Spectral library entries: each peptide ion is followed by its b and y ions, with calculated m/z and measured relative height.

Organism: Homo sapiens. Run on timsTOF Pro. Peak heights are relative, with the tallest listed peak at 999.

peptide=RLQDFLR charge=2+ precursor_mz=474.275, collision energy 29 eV
270.1924:448 b2,
398.2510:286 b3,
435.2714:307 y3,
513.2780:999 b4,
550.2984:234 y4,
660.3464:370 b5,
678.3569:224 y5,
773.4305:270 b6,
791.4410:312 y6

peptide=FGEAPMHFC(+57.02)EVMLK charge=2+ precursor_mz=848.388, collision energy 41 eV
260.1969:134 y2,
334.1397:585 b3,
391.2374:490 y3,
405.1768:999 b4,
490.3058:153 y4,
502.2296:395 b5,
633.2701:146 b6,
770.3290:516 b7,
779.3790:439 y6,
917.3975:337 b8,
926.4474:191 y7,
1063.5063:134 y8,
1077.4281:242 b9,
1194.5469:76 y9,
1206.4707:401 b10,
1291.5996:293 y10,
1305.5391:127 b11,
1436.5796:70 b12,
1549.6637:153 b13

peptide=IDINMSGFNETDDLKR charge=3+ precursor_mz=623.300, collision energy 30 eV
342.2024:385 b3,
374.2034:243 y6++,
416.2980:169 y3,
456.2453:142 b4,
495.7462:472 y8++,
531.3250:149 y4,
569.2804:378 y9++,
587.2858:142 b5,
597.7911:419 y10++,
641.3071:486 y11++,
646.3519:364 y5,
674.3178:257 b6,
706.8274:607 y12++,
731.3392:398 b7,
747.3995:175 y6,
763.8488:520 y13++,
820.3909:999 y14++,
876.4421:324 y7,
877.9044:216 y15++,
878.4077:594 b8,
990.4850:344 y8,
1194.5750:67 y10,
1281.6069:142 y11

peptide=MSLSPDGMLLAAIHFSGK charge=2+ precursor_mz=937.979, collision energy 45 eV
204.1343:242 y2,
291.1663:454 y3,
332.1638:434 b3,
419.1959:515 b4,
438.2347:878 y4,
516.2487:272 b5,
575.2936:878 y5,
631.2756:222 b6,
688.2971:262 b7,
688.3777:293 y6,
759.4148:383 y7,
830.4519:999 y8,
943.5359:394 y9,
1045.5056:232 b10,
1056.6200:343 y10,
1116.5427:272 b11,
1456.7617:212 y14

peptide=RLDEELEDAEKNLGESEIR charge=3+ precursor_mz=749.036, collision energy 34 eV
288.2030:999 y2,
385.2194:232 b3,
504.2776:216 y4,
514.2620:240 b4,
523.2855:583 y9++,
623.3253:360 y11++,
633.3203:431 y5,
643.3046:559 b5,
680.8388:288 y12++,
690.3417:280 y6,
721.8416:192 b12++,
756.3887:80 b6,
778.3835:88 b13++,
801.9021:496 y14++,
803.4258:416 y7,
871.4156:448 b15++,
885.4312:392 b7,
917.4687:471 y8,
979.4529:448 b17++,
1000.4582:328 b8,
1035.9949:448 b18++,
1045.5636:80 y9,
1071.4952:200 b9,
1200.5378:288 b10,
1328.6328:80 b11

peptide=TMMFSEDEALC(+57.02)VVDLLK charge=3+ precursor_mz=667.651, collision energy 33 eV
511.2043:287 b4,
587.3763:749 y5,
686.4447:999 y6,
846.4753:937 y7,
959.5594:125 y8,
971.3485:674 b8,
1030.5966:312 y9,
1159.6392:150 y10

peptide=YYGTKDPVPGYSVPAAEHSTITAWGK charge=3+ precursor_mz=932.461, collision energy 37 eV
327.1339:379 b2,
461.2507:392 y4,
562.2984:354 y5,
600.8040:974 y11++,
621.2955:974 b11++,
664.8115:860 b12++,
675.3824:316 y6,
684.8489:544 y13++,
714.3457:873 b13++,
728.3250:999 b6,
734.3832:392 y14++,
798.3907:557 b15++,
859.4308:316 y16++,
898.4305:670 b17++,
924.4462:291 b8,
936.4680:316 y18++,
1000.5211:316 y9,
1034.5286:506 y20++,
1060.9999:759 b20++,
1078.5204:266 b10,
1092.0420:860 y21++,
1117.5419:266 b21++,
1168.0657:506 b22++,
1200.6007:253 y11,
1203.5842:569 b23++,
1296.6239:139 b24++,
1368.6907:506 y13,
1427.6842:126 b13